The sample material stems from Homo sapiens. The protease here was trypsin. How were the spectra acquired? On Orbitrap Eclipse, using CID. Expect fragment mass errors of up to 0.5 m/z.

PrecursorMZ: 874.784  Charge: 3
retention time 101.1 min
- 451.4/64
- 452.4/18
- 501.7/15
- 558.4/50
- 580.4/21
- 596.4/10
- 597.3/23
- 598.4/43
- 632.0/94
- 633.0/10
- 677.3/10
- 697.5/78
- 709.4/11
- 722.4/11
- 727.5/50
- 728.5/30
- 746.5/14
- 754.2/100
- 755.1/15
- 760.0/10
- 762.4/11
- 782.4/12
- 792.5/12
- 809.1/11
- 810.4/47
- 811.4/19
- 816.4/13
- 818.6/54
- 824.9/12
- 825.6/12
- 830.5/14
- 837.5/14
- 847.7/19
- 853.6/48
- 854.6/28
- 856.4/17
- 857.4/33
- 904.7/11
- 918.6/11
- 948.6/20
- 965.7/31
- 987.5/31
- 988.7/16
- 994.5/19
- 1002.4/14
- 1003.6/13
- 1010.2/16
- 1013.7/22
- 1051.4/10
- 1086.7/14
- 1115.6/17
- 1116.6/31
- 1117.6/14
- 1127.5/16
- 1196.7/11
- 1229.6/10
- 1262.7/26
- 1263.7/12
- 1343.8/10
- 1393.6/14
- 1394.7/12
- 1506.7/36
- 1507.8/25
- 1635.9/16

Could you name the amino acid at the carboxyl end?
K (lysine).

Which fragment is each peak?
451.4 = y1+ +K[TMTpro], 598.4 = y2+ +M[Oxidation], 727.5 = y3+ +E, 987.5 = y5+ +IM[Oxidation], 1116.6 = y6+ +E, 1229.6 = y7+ +I, 677.3 = b3+ +[TMTpro]-QDE, 1002.4 = b6+ +PID, 1115.6 = b7+ +L, 558.4 = b7++, 1262.7 = b8+ +F, 632.0 = b8++, 1393.6 = b9+ +M, 697.5 = b9++, 1506.7 = b10+ +I, 754.2 = b10++, 1635.9 = b11+ +E, 818.6 = b11++, 948.6 = b13++ +IM[Oxidation], 580.4 = y2-H2O+, 709.4 = y3-H2O+, 856.4 = y4-H2O+, 857.4 = y4-NH3+, 1086.7 = b15++ or y15-H2O++, 452.4 = y1+ M+1, 728.5 = y3+ M+1, 988.7 = y5+ M+1, 1117.6 = y6+ M+1, 1263.7 = b8+ M+1, 1394.7 = b9+ M+1

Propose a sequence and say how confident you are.
1) [TMTpro]-QDEPIDLFMIEIM[Oxidation]EM[Oxidation]K[TMTpro] (confidence 0.99)

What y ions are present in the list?
y1, y2, y3, y5, y6 and y7.

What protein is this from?
T-complex protein 1 subunit zeta (CCT6A, P40227), residues 182 to 197.

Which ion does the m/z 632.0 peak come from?
The peak at m/z 632.0 comes from b8++, that is, the first 8 residues (QDEPIDLF), charge 2+.

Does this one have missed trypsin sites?
None.